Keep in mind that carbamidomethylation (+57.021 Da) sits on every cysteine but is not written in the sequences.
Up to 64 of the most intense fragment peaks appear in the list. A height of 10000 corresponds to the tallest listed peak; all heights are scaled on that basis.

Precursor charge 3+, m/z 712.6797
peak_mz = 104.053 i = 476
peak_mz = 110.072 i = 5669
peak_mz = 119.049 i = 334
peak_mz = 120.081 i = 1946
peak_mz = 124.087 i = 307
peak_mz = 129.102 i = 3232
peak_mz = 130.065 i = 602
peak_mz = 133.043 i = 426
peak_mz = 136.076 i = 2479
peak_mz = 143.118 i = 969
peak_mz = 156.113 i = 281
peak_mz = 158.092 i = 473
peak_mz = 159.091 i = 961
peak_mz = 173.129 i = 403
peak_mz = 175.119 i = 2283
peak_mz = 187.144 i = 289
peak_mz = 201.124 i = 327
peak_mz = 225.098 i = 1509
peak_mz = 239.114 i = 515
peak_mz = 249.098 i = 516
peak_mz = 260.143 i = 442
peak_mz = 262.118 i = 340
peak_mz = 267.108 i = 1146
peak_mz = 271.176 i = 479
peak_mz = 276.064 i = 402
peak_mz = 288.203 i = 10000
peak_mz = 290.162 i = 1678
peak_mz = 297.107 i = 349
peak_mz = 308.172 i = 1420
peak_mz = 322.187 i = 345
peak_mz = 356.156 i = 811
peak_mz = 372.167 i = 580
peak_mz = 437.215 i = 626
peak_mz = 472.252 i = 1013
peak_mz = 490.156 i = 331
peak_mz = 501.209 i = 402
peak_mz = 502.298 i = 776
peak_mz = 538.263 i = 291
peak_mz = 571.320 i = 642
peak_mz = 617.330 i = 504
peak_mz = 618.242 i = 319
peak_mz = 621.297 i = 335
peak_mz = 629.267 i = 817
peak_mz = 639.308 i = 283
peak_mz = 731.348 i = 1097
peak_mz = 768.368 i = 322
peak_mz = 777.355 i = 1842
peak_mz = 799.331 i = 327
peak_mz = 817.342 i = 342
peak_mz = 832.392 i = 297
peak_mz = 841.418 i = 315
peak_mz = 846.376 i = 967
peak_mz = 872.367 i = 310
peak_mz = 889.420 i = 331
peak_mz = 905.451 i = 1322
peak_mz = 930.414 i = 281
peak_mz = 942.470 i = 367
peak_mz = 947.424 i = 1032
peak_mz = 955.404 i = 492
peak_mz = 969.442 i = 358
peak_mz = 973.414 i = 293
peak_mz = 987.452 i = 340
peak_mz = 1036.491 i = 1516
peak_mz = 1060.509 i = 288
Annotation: {"y1+": 175.119, "y2+": 288.203, "y4+": 502.298, "y5+": 617.330, "y6+": 777.355, "y7+": 905.451, "y8+": 1036.491, "b3+": 308.172, "b4+": 437.215, "b5+": 538.263, "b6+": 639.308, "b9+": 987.452, "y1-NH3+": 158.092, "y2-NH3+": 271.176, "b3-H2O+": 290.162, "b6-H2O+": 621.297, "b7-H2O+": 768.368, "b9-H2O+": 969.442, "a2+": 143.118, "SI-CO internal": 173.129, "SI internal": 201.124, "HE-CO internal": 239.114, "HE-H2O internal": 249.098, "MK internal": 260.143, "FN internal": 262.118, "HE internal": 267.108, "CD internal": 276.064, "immonium M": 104.053, "immonium H": 110.072, "immonium F": 120.081, "immonium C(cam)": 133.043}
Candidate sequences: {"GIHETTFNSIMKCDVDIR": "confident"}
Elemental formula: C90H146N26O30S2; Theoretical neutral mass: 2135.0140 Da; Precursor error: +1.5 ppm; Explained intensity: 63%; Cleavages seen: 12 of 17; Precursor neutral mass: 2135.017 Da; Order taken from the database: G1-H3, F7-S9, V15-D16

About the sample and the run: The sample analysed here came from Homo sapiens. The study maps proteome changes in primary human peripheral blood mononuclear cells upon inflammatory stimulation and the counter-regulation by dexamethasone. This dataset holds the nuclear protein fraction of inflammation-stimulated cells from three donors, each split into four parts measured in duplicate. Sample conditions: material: peripheral blood mononuclear cells; treatment: inflammatory stimulation; extract: nuclear proteins; method: Q Exactive LC-MS/MS. Fragmented by HCD.